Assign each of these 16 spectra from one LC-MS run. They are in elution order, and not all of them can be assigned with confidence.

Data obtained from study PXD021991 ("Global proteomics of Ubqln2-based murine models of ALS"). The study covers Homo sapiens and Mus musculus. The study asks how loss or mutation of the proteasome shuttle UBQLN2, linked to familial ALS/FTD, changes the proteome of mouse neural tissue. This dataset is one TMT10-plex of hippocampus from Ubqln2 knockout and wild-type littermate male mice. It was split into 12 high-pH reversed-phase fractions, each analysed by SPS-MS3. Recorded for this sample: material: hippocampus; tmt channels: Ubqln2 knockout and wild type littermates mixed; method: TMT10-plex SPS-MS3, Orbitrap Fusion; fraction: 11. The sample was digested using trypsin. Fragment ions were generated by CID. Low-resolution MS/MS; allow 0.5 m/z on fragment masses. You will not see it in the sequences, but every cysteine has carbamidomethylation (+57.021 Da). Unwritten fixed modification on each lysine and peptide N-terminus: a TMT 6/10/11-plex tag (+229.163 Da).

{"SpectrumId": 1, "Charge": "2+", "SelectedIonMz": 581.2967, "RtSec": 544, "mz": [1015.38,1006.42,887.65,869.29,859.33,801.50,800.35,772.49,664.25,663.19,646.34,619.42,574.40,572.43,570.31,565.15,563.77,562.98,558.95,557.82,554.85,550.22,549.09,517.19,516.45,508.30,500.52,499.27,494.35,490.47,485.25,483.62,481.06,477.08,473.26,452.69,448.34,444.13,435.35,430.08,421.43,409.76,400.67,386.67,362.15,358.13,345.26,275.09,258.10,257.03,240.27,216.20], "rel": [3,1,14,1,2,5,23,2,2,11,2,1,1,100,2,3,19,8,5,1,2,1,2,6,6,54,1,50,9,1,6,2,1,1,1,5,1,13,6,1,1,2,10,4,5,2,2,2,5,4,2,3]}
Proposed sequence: QGTFHSQQ, probability 99%
Matched peaks: 257.03: y2-H2O, 258.10: y2-NH3, 362.15: y3, 400.67: b5(2+), 444.13: b6(2+), 499.27: y4, 508.30: b7(2+), 516.45: b3, 572.43: precursor-H2O(2+), 663.19: b4, 664.25: b4 13C, 772.49: a5, 800.35: b5, 801.50: b5 13C, 887.65: b6, 1015.38: b7

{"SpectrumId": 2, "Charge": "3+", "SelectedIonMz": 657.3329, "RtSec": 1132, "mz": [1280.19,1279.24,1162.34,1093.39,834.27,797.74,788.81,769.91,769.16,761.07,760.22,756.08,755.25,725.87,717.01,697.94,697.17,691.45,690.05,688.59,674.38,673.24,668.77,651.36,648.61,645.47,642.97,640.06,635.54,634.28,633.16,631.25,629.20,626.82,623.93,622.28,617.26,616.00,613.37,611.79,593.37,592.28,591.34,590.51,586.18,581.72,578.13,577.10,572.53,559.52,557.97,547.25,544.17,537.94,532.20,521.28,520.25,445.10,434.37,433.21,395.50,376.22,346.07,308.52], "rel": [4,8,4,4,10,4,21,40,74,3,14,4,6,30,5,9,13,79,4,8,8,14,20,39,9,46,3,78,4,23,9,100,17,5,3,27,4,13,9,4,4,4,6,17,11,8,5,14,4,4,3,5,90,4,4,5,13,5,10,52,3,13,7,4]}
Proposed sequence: TNSTGGSSGN(+0.98)SVGGGSGK, probability 95%
Matched peaks: 376.22: y1, 433.21: y2, 434.37: y2 13C, 445.10: b2, 520.25: y3, 521.28: y3 13C, 532.20: b3, 547.25: b10(2+), 581.72: b11-H2O(2+), 590.51: b11(2+), 617.26: y5-NH3, 631.25: b12-H2O(2+), 633.16: b4, 634.28: y5, 651.36: precursor-H2O(3+), 668.77: b13(2+), 673.24: b5-NH3 or y6-H2O, 691.45: y6, 697.17: b14(2+), 725.87: b15(2+), 760.22: b16-H2O(2+), 769.16: b16(2+), 788.81: b17-H2O(2+), 797.74: b17(2+), 834.27: b7, 1093.39: b10

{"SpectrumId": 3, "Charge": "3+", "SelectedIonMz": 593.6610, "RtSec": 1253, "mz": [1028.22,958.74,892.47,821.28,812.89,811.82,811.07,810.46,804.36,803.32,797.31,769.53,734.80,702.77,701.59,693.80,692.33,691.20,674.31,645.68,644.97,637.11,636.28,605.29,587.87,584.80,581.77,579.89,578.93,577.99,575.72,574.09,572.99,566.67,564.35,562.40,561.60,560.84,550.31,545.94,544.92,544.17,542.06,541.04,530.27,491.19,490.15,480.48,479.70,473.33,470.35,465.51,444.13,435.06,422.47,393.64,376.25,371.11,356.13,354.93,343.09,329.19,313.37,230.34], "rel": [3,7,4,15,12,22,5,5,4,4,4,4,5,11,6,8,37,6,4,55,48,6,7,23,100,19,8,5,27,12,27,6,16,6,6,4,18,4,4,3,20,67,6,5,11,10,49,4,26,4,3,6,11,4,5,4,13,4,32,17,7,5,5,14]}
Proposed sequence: RAVETTAQ(+0.98)SDNK, probability 99%
Matched peaks: 376.25: y1, 444.13: b6(2+), 479.70: b7(2+), 490.15: y2, 491.19: y2 13C, 544.17: b8(2+), 578.93: b9-H2O(2+), 605.29: y3, 645.68: b10(2+), 674.31: y4-H2O, 692.33: y4, 693.80: b11-NH3(2+) or b11-H2O(2+), 702.77: b11(2+), 803.32: y5-H2O, 804.36: y5-NH3, 821.28: y5, 892.47: y6

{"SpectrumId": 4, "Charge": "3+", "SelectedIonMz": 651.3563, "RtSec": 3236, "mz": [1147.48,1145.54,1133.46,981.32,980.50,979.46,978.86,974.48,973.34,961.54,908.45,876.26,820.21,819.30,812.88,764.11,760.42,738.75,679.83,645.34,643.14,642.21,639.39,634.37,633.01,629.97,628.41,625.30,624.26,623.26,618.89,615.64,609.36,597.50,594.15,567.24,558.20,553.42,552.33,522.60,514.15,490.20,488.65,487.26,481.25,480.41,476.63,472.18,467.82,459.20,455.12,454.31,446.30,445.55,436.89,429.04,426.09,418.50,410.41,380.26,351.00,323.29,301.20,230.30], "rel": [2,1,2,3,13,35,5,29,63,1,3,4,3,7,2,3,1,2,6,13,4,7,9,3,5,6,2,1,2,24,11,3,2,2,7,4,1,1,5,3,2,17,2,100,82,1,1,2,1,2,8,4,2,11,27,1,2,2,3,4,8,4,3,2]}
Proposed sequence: PQPGPTTAPGPQPAGPPR, probability 99%
Matched peaks: 351.00: y3-H2O, 455.12: b2, 487.26: y10(2+), 490.20: b8(2+), 522.60: y11(2+), 552.33: b3, 553.42: b3 13C, 567.24: b10(2+), 594.15: y6, 645.34: precursor-H2O(3+), 679.83: b12(2+), 819.30: y8, 820.21: y8 13C, 876.26: y9, 908.45: b7, 973.34: y10, 974.48: y10 13C, 979.46: b8, 980.50: b8 13C, 1133.46: b10

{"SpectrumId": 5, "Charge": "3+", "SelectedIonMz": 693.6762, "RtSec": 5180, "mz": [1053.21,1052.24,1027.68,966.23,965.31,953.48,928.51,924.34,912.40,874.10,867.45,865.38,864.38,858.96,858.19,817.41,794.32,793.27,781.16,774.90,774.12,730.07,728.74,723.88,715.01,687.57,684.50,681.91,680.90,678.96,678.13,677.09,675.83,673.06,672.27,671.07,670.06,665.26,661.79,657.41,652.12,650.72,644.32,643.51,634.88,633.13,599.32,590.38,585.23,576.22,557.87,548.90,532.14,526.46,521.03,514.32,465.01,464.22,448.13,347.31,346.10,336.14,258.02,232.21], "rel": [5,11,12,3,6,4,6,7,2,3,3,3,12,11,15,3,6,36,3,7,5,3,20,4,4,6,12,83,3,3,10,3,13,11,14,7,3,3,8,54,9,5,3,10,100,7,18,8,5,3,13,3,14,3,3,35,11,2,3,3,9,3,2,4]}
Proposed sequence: AAEGIQEVSTACTWNGR, probability 99%
Matched peaks: 232.21: y2, 346.10: y3, 514.32: b8(2+), 532.14: y4, 557.87: b9(2+), 576.22: y10(2+), 599.32: b10-H2O(2+), 633.13: y5, 634.88: b11-H2O(2+), 723.88: b12(2+), 793.27: y6, 794.32: y6 13C, 864.38: y7, 865.38: y7 13C, 867.45: b14(2+), 924.34: b15(2+), 928.51: b7, 965.31: y8, 966.23: y8 13C, 1027.68: b8, 1052.24: y9, 1053.21: y9 13C

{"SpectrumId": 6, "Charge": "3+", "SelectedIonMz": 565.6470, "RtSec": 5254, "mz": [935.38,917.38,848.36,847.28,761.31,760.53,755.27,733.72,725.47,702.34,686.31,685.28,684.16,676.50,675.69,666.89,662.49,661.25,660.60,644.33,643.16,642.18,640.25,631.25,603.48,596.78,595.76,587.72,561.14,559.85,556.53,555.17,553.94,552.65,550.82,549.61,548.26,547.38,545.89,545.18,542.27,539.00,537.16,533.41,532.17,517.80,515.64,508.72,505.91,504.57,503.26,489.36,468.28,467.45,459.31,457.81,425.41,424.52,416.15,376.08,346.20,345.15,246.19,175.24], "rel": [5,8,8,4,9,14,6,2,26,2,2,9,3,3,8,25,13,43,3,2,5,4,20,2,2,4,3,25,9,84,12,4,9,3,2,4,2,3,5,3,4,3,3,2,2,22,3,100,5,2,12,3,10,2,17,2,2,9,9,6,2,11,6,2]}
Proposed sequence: IAAAQ(+0.98)YSVTGSAVAR, probability 98%
Matched peaks: 246.19: y2, 345.15: y3, 416.15: y4, 424.52: y9(2+) or b6(2+), 459.31: b7-H2O(2+), 468.28: b7(2+), 503.26: y5, 505.91: y10(2+), 508.72: b8-H2O(2+), 517.80: b8(2+), 542.27: y6-H2O, 559.85: precursor-H2O(3+), 561.14: y11-H2O(2+), 587.72: b10-H2O(2+), 631.25: b11-H2O(2+), 640.25: b11(2+), 661.25: y7, 666.89: b12-H2O(2+), 685.28: b5, 686.31: b5 13C, 725.47: b13(2+), 847.28: y9, 848.36: b6, 917.38: b7-H2O, 935.38: b7

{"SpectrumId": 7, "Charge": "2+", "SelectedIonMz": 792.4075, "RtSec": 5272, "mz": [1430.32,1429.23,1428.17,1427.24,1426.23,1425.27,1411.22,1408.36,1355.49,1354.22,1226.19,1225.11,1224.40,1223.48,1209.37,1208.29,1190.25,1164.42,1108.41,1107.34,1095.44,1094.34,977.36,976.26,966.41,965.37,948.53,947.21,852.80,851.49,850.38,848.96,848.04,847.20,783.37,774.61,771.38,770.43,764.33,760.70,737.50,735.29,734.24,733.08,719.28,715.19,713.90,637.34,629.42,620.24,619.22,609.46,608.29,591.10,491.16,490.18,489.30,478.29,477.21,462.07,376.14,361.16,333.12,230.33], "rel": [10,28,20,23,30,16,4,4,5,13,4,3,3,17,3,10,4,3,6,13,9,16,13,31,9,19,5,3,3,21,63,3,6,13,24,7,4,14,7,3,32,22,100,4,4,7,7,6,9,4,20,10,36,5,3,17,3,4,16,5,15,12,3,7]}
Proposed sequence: MQ(+0.98)EDIEMTK, probability 98%
Matched peaks: 333.12: a1, 361.16: b1, 376.14: y1, 462.07: a2, 477.21: y2, 478.29: y2 13C, 490.18: b2, 491.16: b2 13C, 591.10: a3, 608.29: y3, 609.46: y3 13C, 619.22: b3, 620.24: b3 13C, 719.28: y4-H2O, 734.24: b4, 735.29: b4 13C, 737.50: y4, 783.37: precursor-H2O(2+), 847.20: b5, 848.04: b5 13C, 850.38: y5, 851.49: y5 13C, 965.37: y6, 966.41: y6 13C, 976.26: b6, 977.36: b6 13C, 1094.34: y7, 1095.44: y7 13C, 1107.34: b7, 1108.41: b7 13C, 1208.29: b8, 1209.37: b8 13C, 1223.48: y8, 1224.40: y8 13C

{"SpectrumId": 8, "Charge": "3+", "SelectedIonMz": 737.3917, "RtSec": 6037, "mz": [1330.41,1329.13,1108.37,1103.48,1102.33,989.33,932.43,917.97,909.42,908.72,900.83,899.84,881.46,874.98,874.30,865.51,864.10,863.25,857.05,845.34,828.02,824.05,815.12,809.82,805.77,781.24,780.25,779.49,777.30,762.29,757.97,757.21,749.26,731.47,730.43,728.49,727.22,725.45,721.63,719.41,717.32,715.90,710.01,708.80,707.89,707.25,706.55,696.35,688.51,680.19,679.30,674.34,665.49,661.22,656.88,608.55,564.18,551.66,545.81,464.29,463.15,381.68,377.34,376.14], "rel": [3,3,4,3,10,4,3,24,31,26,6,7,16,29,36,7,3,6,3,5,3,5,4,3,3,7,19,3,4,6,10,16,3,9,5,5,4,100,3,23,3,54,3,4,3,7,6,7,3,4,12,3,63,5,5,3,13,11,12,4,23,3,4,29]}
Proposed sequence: N(+0.98)NSAIDSGINLTTDTSK, probability 55%; else NN(+0.98)SAIDSGINLTTDTSK, probability 40%
Matched peaks for the leading candidate: 376.14: y1, 377.34: y1 13C, 463.15: y2, 464.29: y2 13C, 545.81: y8-H2O(2+), 551.66: b9(2+), 564.18: y3, 661.22: y4-H2O, 665.49: b11(2+), 679.30: y4, 680.19: y4 13C, 715.90: b12(2+), 730.43: b5, 731.47: precursor-H2O(3+), 757.21: b13-H2O(2+), 762.29: y5-H2O, 780.25: y5, 781.24: y5 13C, 845.34: b6, 863.25: y6-H2O, 864.10: y6-H2O 13C, 874.30: b15(2+), 881.46: y6, 908.72: b16-H2O(2+), 917.97: b16(2+), 932.43: b7, 989.33: b8, 1102.33: b9, 1103.48: b9 13C, 1108.37: y8

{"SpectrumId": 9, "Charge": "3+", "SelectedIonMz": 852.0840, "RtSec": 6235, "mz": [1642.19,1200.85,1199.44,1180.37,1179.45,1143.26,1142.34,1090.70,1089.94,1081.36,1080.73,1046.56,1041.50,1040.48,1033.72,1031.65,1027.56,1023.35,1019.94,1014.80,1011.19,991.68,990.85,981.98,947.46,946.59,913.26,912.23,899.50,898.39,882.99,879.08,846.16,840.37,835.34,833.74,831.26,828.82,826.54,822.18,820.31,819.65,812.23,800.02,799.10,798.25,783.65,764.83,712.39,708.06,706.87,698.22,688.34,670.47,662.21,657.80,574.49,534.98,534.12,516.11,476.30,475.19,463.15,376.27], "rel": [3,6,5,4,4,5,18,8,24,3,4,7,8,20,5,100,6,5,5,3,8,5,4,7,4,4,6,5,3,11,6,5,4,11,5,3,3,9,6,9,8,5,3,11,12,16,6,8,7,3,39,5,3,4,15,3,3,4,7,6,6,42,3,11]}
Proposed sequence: AQLGIADEN(+0.98)GWQEIHQACQR, probability 99%
Matched peaks: 463.15: y3, 516.11: y4-H2O, 534.12: y4, 662.21: y5, 706.87: y11(2+), 712.39: b5, 822.18: b13(2+), 828.82: y13(2+), 846.16: precursor-H2O(3+), 898.39: b7, 899.50: b7 13C, 912.23: y7, 1011.19: b16(2+), 1023.35: y8-H2O, 1027.56: b8, 1046.56: b17(2+), 1142.34: b9, 1143.26: b9 13C, 1199.44: b10

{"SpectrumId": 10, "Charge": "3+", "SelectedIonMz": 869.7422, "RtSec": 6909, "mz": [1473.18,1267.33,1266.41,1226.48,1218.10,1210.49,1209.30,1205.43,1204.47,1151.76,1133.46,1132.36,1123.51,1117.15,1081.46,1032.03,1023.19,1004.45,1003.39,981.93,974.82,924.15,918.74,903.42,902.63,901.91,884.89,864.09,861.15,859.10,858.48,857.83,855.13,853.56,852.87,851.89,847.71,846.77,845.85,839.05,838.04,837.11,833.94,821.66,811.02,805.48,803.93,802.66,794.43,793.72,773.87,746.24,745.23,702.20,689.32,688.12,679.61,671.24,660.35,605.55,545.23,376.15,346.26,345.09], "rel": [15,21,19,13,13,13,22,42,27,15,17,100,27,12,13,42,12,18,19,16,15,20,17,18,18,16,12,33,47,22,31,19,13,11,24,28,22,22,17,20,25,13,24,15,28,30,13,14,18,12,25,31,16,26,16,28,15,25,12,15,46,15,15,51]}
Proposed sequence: N(+0.98)SCIVCNMGHSNTEIDVASLR, probability 95%
Matched peaks: 345.09: b1, 545.23: y5, 660.35: y6, 671.24: y12(2+), 702.20: b10(2+), 746.24: b11(2+), 802.66: b12(2+), 853.56: b13(2+), 864.09: precursor-H2O(3+), 902.63: y16(2+) or y8, 974.82: b15(2+), 1003.39: y9, 1032.03: b16(2+), 1081.46: b17(2+), 1117.15: b18(2+), 1132.36: y20(2+), 1204.47: y11, 1209.30: b8, 1210.49: b8 13C, 1266.41: b9

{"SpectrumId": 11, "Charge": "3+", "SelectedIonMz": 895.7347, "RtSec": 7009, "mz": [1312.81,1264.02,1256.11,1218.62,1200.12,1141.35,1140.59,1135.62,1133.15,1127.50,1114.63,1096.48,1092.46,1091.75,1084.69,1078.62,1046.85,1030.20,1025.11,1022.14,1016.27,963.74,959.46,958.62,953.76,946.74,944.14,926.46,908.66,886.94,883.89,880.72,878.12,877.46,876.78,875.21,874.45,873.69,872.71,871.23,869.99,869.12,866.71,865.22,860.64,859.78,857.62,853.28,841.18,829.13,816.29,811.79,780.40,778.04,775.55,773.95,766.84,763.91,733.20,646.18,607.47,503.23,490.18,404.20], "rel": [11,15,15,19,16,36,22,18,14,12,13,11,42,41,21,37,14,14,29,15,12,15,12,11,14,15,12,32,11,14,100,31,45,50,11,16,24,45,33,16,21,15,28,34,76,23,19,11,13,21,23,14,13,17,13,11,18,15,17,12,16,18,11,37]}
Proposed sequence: TYMSENAMGSTM(+15.99)VEEQFVGGDR selected as M+1, probability 50%; else TYMSENAM(+15.99)GSTMVEEQFVGGDR selected as M+1, probability 20%; else TYM(+15.99)SENAMGSTMVEEQFVGGDR selected as M+1, probability 5%
Matched peaks for the leading candidate: 404.20: y4, 503.23: y5, 775.55: b12(2+), 865.22: y16(2+), 880.72: b14-H2O(2+), 953.76: b15(2+), 1091.75: b17(2+), 1135.62: y10, 1141.35: b18(2+)

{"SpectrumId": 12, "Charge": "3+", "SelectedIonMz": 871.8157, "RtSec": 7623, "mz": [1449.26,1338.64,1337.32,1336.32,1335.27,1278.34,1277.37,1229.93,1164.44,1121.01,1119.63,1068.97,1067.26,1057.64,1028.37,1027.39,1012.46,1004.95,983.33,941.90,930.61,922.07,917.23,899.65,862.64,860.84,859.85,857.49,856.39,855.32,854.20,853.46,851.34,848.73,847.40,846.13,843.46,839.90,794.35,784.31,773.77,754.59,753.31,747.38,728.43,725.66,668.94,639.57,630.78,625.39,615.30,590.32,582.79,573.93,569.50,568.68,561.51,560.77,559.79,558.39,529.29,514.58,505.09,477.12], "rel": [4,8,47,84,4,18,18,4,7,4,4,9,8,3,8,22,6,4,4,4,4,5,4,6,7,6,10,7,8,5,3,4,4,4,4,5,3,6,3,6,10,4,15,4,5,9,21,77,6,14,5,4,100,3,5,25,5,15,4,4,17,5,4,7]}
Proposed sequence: SIAGGIGNQHIPGDNSIYITK, probability 99%
Matched peaks: 477.12: y2, 582.79: b10(2+), 590.32: y3, 615.30: b5, 639.57: b11(2+), 668.94: y10(2+), 725.66: y11(2+), 753.31: y4, 773.77: b14(2+), 1012.46: b18(2+), 1027.39: b9, 1068.97: b19(2+), 1119.63: b20(2+)

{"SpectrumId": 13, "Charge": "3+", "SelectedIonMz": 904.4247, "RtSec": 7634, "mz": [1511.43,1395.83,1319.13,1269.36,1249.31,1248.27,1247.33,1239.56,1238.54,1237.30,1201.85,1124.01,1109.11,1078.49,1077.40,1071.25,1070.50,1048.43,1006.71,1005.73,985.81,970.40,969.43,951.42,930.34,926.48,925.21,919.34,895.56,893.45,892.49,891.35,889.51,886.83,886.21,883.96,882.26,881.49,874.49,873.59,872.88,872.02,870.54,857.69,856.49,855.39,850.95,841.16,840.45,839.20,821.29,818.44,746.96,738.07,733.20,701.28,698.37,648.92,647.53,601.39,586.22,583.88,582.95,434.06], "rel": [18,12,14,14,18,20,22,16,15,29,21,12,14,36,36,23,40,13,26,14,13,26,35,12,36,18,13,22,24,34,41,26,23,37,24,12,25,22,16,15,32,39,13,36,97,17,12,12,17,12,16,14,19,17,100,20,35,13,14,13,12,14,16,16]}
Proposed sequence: VGSIDNDFCGTDMTIGTDSALHR, probability 99%
Matched peaks: 586.22: b4, 601.39: y11(2+), 698.37: y6 or b11(2+), 701.28: b5, 738.07: y14(2+), 746.96: b12-H2O(2+) or y20(3+), 821.29: b13(2+), 856.49: y8, 872.02: b14(2+), 891.35: y16(2+), 919.34: b15-H2O(2+), 930.34: b7, 951.42: y9-H2O, 969.43: y9, 970.40: y9 13C, 1005.73: y18(2+), 1070.50: y10, 1077.40: b8, 1269.36: b22(2+)

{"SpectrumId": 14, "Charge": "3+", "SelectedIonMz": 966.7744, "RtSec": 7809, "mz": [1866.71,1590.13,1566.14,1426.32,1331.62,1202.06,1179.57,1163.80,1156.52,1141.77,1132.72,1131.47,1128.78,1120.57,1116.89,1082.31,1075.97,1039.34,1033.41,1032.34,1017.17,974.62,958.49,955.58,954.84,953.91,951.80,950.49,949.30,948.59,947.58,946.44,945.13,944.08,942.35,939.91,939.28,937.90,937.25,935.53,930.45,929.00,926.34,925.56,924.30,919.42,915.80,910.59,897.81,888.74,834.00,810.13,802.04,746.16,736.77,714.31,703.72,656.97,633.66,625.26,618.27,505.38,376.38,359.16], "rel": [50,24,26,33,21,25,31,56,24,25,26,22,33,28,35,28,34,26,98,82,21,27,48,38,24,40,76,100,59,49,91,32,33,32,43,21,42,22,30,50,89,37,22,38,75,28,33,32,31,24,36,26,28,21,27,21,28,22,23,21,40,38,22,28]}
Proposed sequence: SELSCMEGSCTCSFPTSELEK selected as M+1, probability 99%
Matched peaks: 359.16: y1-NH3, 376.38: y1, 505.38: y2, 618.27: y3, 633.66: y9(2+), 714.31: y10(2+), 736.77: b11(2+), 919.42: b6-H2O, 924.30: b14-H2O(2+), 935.53: y6, 937.25: b6, 1032.34: y7 or b16(2+), 1075.97: b17(2+), 1131.47: b18-H2O(2+), 1179.57: y8

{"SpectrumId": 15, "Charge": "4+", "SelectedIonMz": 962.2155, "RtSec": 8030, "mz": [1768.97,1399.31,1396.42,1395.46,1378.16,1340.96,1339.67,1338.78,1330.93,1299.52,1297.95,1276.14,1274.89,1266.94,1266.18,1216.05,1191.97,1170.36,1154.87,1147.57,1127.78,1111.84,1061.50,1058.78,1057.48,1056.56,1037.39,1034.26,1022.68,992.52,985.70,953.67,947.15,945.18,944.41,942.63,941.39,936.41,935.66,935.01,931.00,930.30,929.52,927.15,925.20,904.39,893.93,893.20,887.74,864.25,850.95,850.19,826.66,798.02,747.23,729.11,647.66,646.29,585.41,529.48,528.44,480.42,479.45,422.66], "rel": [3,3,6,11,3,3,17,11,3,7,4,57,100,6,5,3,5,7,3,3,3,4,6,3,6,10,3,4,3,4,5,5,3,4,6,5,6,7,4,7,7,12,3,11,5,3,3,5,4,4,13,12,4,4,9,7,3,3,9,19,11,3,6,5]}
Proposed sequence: EATDTPIVIQPASATETTQLTADSHPSYHTDGFN selected as M+1, probability 45%; else EATDTPIVIQPASATETTQLTADSHPSYHTDGFN(+0.98), probability 10%
Matched peaks for the leading candidate: 585.41: b9(2+), 646.29: b4, 747.23: b5, 850.19: y24(3+), 1037.39: y9, 1056.56: b8, 1057.48: b8 13C, 1274.89: y24(2+), 1338.78: y25(2+), 1395.46: y26(2+)

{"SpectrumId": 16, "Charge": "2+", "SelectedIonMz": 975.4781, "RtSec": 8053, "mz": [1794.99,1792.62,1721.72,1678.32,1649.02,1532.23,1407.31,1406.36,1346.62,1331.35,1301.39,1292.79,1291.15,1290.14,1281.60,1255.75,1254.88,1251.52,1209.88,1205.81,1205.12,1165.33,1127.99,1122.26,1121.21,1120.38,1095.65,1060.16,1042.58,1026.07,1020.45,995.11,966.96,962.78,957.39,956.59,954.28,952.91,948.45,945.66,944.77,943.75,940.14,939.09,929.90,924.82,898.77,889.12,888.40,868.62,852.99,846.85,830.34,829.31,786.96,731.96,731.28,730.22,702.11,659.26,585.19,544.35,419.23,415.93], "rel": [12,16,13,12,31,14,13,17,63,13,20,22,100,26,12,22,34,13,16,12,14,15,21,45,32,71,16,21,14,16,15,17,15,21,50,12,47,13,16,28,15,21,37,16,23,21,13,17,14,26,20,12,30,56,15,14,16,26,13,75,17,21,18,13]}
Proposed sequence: ANEDAVPLCMAEFPR selected as M+1, probability 35%
Matched peaks: 419.23: y3, 659.26: b4, 730.22: b5, 731.28: b5 13C, 829.31: b6, 830.34: b6 13C, 1120.38: y9, 1121.21: y9 13C